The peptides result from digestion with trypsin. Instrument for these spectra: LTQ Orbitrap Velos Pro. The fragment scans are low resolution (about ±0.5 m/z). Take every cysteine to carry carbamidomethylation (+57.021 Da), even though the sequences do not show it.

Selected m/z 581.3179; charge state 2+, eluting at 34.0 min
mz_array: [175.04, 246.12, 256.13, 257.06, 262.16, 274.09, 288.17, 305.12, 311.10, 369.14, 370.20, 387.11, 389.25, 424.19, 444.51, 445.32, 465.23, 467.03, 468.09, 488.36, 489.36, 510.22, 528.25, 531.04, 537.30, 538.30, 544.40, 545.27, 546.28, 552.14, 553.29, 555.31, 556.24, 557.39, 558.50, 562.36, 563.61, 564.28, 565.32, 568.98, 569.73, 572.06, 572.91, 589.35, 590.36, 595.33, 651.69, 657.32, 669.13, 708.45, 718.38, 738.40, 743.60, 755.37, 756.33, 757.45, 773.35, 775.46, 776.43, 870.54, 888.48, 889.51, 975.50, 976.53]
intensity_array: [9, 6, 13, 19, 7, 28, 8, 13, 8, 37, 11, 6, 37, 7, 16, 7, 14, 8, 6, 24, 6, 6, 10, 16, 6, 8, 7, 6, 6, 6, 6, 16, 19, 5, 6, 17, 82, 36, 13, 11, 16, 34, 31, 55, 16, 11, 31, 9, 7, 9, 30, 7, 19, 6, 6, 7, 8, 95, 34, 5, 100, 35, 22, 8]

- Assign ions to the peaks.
  175.04 → y(1)
246.12 → a(2)
256.13 → b(2)-18
257.06 → b(2)-17
274.09 → b(2)
288.17 → y(2)
369.14 → b(3)-18
370.20 → b(3)-18 isotope
387.11 → b(3)
389.25 → y(3)
488.36 → y(4)
489.36 → y(4) isotope
555.31 → b(5)-18
572.06 → precursor-18^2+
589.35 → y(5)
590.36 → y(5) isotope
718.38 → y(6)
755.37 → b(7)-18
756.33 → b(7)-17
757.45 → y(7)-18
773.35 → b(7)
775.46 → y(7)
776.43 → y(7) isotope
870.54 → y(8)-18
888.48 → y(8)
889.51 → y(8) isotope
975.50 → y(9)
976.53 → y(9) isotope

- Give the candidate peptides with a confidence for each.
  - WSLGETVTLR: 99%

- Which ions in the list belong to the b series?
  b2, b3 and b7.

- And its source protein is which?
  Uncharacterized protein Rv1319c (Rv1319c, P9WQ31), residues 514 to 523; it is shared, with other genes numbering 1.

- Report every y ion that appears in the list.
  y1, y2, y3, y4, y5, y6, y7, y8 and y9.